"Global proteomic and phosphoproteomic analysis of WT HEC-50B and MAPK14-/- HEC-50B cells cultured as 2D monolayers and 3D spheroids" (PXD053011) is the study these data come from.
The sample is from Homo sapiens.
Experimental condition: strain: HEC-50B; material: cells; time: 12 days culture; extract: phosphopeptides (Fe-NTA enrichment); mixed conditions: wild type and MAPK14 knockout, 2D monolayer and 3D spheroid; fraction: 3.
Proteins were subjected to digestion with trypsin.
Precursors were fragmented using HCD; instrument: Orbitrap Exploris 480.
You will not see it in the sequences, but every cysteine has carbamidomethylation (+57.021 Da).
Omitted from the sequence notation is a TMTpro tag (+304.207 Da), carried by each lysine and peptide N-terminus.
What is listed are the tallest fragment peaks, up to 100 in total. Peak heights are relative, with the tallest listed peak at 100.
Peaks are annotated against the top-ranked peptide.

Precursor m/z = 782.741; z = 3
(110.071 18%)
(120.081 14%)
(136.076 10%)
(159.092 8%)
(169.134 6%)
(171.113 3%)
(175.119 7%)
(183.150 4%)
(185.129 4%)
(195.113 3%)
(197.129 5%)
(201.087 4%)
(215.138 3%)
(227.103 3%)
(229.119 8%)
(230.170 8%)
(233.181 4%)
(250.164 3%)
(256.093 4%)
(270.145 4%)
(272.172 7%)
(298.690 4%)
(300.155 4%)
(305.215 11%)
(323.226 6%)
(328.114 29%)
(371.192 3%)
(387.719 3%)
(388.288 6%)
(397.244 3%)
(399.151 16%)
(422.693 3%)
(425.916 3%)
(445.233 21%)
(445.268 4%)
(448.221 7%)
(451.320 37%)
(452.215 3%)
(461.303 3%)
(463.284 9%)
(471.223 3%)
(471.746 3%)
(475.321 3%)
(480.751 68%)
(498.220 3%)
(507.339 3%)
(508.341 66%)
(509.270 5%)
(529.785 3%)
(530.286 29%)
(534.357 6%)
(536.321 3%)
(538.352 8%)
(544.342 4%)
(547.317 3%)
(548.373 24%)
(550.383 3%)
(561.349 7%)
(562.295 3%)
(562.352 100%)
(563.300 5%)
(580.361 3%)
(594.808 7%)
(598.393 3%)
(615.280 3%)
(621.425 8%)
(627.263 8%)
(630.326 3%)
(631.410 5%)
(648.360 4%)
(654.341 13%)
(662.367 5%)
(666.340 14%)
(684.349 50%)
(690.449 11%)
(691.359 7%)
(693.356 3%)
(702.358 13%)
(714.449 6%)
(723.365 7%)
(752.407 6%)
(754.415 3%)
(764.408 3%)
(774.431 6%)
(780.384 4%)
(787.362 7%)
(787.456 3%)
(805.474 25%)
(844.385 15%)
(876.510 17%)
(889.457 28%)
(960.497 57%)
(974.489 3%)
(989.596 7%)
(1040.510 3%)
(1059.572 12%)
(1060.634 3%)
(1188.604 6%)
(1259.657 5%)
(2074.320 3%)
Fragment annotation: 451.32: y1, 508.34: y2, 621.43: y3, 974.49: y6, 463.28: b2, 562.35: b3, 774.43: b5, 889.46: b6, 960.50: b7, 1059.57: b8, 1188.60: b9, 690.45: y4-H3PO4, 805.47: y5-H3PO4, 876.51: y6-H3PO4, 989.60: y7-H3PO4, 1060.63: y8-H3PO4, 445.27: b2-H2O, 544.34: b3-H2O, 534.36: a3, 300.16: int(AVE), 328.11: int(PDD), 371.19: int(AVEA), 399.15: int(PDDA), 498.22: int(PDDAV), 627.26: int(PDDAVE), 305.22: cleaved tag
Plausible peptides: {"GTVPDDAVEALADS(ph)LGK": 0.99}
PTMs: phosphorylation on S14; Formula: C86[13C]14H167N20[15N]4O37P; Monoisotopic mass: 2345.2013 Da; Share of listed intensity explained: 46%; Bonds covered: 11 of 16; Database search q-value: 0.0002; Source protein: Calpastatin (CAST, P20810); Residues whose order the peaks leave open: G1-T2, P4-D5, A10-L11, A12-S14